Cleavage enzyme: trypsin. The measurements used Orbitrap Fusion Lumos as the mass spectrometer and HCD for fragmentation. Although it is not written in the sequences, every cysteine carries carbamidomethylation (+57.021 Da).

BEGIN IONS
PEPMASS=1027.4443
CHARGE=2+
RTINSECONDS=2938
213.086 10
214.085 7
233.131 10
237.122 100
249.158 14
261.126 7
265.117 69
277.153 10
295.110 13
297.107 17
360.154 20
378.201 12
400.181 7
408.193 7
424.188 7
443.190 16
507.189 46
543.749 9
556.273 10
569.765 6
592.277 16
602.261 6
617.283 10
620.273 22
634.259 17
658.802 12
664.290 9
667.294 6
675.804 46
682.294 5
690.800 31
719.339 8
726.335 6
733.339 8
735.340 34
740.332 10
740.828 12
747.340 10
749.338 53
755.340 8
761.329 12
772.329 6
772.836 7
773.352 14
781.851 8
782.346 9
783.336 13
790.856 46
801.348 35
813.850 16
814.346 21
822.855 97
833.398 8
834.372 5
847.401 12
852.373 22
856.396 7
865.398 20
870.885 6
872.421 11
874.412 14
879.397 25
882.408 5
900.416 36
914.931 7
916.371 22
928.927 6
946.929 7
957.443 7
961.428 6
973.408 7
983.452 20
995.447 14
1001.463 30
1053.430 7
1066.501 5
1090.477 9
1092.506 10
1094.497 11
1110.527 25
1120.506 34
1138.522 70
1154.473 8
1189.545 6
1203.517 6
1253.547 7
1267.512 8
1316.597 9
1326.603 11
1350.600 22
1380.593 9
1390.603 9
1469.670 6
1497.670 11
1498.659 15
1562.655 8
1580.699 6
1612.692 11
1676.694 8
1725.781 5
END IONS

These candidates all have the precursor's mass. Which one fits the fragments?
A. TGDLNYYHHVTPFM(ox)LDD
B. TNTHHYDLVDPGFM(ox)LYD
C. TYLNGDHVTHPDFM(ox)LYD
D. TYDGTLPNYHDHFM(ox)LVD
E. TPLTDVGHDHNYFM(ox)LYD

Option C: TYLNGDHVTHPDFM(ox)LYD.

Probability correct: 99%
Fragment ions: 297.107 is y2, 916.371 is y7, 1053.430 is y8, 1154.473 is y9, 1253.547 is y10, 1390.603 is y11, 1562.655 is y13, 1676.694 is y14, 265.117 is b2, 378.201 is b3, 664.290 is b6, 801.348 is b7, 900.416 is b8, 1001.463 is b9, 1138.522 is b10, 569.765 is b10^2, 1350.600 is b12, 675.804 is b12^2, 1497.670 is b13, 749.338 is b13^2, 822.855 is b14^2, 879.397 is b15^2, 852.373 is y7-64, 1090.477 is y9-64, 1189.545 is y10-64, 1326.603 is y11-64, 1498.659 is y13-64, 1612.692 is y14-64, 1725.781 is y15-64, 783.336 is b7-18, 882.408 is b8-18, 983.452 is b9-18, 1120.506 is b10-18, 667.294 is b12-17^2, 740.332 is b13-18^2, 740.828 is b13-17^2, 1580.699 is b14-64, 813.850 is b14-18^2, 814.346 is b14-17^2, 870.885 is b15-17^2, 237.122 is a2, 773.352 is a7, 872.421 is a8, 1110.527 is a10, 1469.670 is a13, 995.447 is parent-64^2, 213.086 is internal PD, 233.131 is internal M(ox)L-28, 249.158 is internal YL-28, 261.126 is internal M(ox)L, 277.153 is internal YL, 295.110 is internal FM(ox), 360.154 is internal PDF, 400.181 is internal LNGD, 408.193 is internal FM(ox)L, 424.188 is internal M(ox)LY, 507.189 is internal PDFM(ox), 620.273 is internal PDFM(ox)L